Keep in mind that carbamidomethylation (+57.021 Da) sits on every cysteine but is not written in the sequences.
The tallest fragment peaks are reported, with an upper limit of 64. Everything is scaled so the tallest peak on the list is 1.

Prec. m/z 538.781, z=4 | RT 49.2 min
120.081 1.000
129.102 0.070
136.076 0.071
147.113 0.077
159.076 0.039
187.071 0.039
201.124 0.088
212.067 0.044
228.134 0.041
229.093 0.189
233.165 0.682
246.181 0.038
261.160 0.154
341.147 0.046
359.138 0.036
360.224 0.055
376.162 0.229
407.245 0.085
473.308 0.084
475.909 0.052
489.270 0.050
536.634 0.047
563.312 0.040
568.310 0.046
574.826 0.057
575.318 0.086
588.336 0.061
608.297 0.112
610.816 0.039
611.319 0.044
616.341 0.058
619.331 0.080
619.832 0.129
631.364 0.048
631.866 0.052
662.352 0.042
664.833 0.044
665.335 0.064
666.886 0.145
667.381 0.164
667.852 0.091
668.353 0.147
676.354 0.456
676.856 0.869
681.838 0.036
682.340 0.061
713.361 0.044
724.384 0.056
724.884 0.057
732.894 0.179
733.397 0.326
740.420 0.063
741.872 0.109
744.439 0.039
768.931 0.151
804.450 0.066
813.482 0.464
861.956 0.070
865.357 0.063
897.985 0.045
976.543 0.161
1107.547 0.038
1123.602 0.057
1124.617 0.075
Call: ESAAADAGFALFEKKGALAER
Estimated probability: 0.90
Other contenders: nothing close
Molecular formula: C95H150N26O31
Calculated mass: 2151.0960 Da
Matched intensity: 22%
Order taken from the database: E1-A5, F12-K14, G16-R21
Labelled peaks:
120.081 1.000 "imm F"
129.102 0.070 "?"
136.076 0.071 "?"
147.113 0.077 "?"
159.076 0.039 "?"
187.071 0.039 "?"
201.124 0.088 "?"
212.067 0.044 "?"
228.134 0.041 "?"
229.093 0.189 "?"
233.165 0.682 "?"
246.181 0.038 "?"
261.160 0.154 "?"
341.147 0.046 "b4-H2O"
359.138 0.036 "?"
360.224 0.055 "?"
376.162 0.229 "?"
407.245 0.085 "?"
473.308 0.084 "?"
475.909 0.052 "?"
489.270 0.050 "?"
536.634 0.047 "y15^3"
563.312 0.040 "?"
568.310 0.046 "?"
574.826 0.057 "y10^2"
575.318 0.086 "?"
588.336 0.061 "?"
608.297 0.112 "?"
610.816 0.039 "?"
611.319 0.044 "?"
616.341 0.058 "y6"
619.331 0.080 "?"
619.832 0.129 "?"
631.364 0.048 "y11^2"
631.866 0.052 "y11^2 M+1"
662.352 0.042 "?"
664.833 0.044 "?"
665.335 0.064 "?"
666.886 0.145 "y12^2"
667.381 0.164 "?"
667.852 0.091 "?"
668.353 0.147 "?"
676.354 0.456 "?"
676.856 0.869 "?"
681.838 0.036 "?"
682.340 0.061 "?"
713.361 0.044 "?"
724.384 0.056 "?"
724.884 0.057 "?"
732.894 0.179 "?"
733.397 0.326 "?"
740.420 0.063 "y13^2"
741.872 0.109 "?"
744.439 0.039 "y7"
768.931 0.151 "y14^2"
804.450 0.066 "y15^2"
813.482 0.464 "?"
861.956 0.070 "y16^2"
865.357 0.063 "?"
897.985 0.045 "?"
976.543 0.161 "?"
1107.547 0.038 "?"
1123.602 0.057 "?"
1124.617 0.075 "?"

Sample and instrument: The analysed material came from Homo sapiens. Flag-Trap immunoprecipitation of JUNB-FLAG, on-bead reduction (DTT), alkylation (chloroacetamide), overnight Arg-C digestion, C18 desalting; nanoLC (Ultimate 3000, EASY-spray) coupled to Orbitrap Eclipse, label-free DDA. Conditions of this sample: strain: HAP1; material: cells; genotype: ADO knockout, transfected with JUNB-FLAG plasmid; health: chronic myelogenous leukemia derived cell line; treatment: non-targeting control siRNA; dose: 25 nM siRNA; medium: IMDM; extract: JUNB-FLAG immunoprecipitation (Flag-Trap), Arg-C digest. Fragmentation: HCD; instrument: Orbitrap Eclipse.